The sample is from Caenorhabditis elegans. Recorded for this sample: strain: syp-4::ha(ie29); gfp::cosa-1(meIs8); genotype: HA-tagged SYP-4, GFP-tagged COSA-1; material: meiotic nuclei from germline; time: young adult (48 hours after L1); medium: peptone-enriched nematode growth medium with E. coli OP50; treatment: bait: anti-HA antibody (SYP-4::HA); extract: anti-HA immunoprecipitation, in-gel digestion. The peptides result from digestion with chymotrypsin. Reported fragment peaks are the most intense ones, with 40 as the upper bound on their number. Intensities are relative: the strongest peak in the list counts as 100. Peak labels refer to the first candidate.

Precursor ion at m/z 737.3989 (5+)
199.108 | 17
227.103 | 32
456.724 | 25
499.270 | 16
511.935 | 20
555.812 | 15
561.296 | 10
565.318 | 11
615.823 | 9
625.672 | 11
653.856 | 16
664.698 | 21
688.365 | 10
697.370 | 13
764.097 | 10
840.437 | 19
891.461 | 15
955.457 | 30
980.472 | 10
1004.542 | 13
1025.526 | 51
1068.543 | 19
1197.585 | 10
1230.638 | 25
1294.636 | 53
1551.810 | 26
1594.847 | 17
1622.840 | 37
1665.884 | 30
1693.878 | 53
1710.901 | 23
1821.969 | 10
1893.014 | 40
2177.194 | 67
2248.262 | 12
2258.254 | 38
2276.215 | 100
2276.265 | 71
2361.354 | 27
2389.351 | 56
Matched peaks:
ion	m/z
y8	840.437
y9 +N[+0.9840]	955.457
y10 +L	1068.543
y11 +E	1197.585
y12 +P	1294.636
y23^3+	764.097
b9^2+	456.724
b10 +I	1025.526
b13^2+ +IPA	653.856
b14^2+ +S	697.370
b16 +TG	1551.810
b17 +A	1622.840
b18 +A	1693.878
b19 +K	1821.969
b20 +A	1893.014
b21^3+ +V	664.698
b23 +GK	2177.194
b24 +V	2276.265
b25 +I	2389.351
y9-64	891.461
y10-64	1004.542
y12-64	1230.638
b11-17^2+	561.296
b14-18^2+	688.365
b24-18	2258.254
a17	1594.847
a18	1665.884
a24	2248.262
a25	2361.354
PE-28 internal	199.108
PE internal	227.103
Best candidate: RDGRGAGQNIIPASTGAAKAVGKVIPELN[+0.9840]GKLTGM[+15.9949]AF
P(correct): 90%
Precursor error: -1.2 ppm
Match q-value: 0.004
Residues whose order the peaks leave open: R1-N9, I11-A13, T15-G16, G22-K23, G30-F37